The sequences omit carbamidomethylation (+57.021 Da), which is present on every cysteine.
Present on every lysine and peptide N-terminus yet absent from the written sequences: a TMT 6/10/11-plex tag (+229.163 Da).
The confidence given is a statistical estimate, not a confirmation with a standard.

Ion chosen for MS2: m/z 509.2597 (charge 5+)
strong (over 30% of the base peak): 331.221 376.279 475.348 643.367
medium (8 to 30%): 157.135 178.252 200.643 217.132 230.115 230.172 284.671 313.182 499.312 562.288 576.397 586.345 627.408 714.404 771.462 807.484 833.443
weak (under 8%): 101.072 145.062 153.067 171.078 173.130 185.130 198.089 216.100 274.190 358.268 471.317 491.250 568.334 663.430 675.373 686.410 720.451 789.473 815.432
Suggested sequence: TPASGANGDGSM(+15.99)SQTQSGSTVK (99%)
Modifications: oxidation on M12
Elemental formula: C96[13C]8H174N28[15N]2O41S
Error: +9.4 ppm
Explained intensity: 67%
Protein: Protease 1 (P15636)
Measured neutral mass: 2541.262 Da
Peptide ends: one end was not made by the enzyme
Order not shown by the fragments: P2-A3, N7-Q16
Marked peaks: y1 at 376.279, b5 at 643.367, y2 at 475.348, b1 at 331.221, b3 at 499.312, intact tag at 230.172, b6 at 714.404, y3 at 576.397, b4 at 586.345, y6 at 807.484, QT internal at 230.115, a6 at 686.410, SQ internal at 216.100, a3 at 471.317, y5 at 720.451, b4-H2O at 568.334, y1-H2O at 358.268, y4 at 663.430, y6-H2O at 789.473, immonium Q at 101.072, SG internal at 145.062, SQ-H2O internal at 198.089

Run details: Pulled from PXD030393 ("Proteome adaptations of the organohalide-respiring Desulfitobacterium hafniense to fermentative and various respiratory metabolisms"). Source organism: Desulfitobacterium hafniense DCB-2. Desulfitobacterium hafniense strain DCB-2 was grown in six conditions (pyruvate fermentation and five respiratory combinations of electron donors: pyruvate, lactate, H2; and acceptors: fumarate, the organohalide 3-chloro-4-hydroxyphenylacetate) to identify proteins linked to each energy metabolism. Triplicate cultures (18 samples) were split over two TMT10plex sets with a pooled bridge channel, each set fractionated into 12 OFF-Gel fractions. Experimental condition: strain: DCB-2; material: cells; extract: OFF-Gel peptide fraction; fraction: 06. Proteins were subjected to digestion with trypsin. Setup: Orbitrap Fusion Lumos, HCD.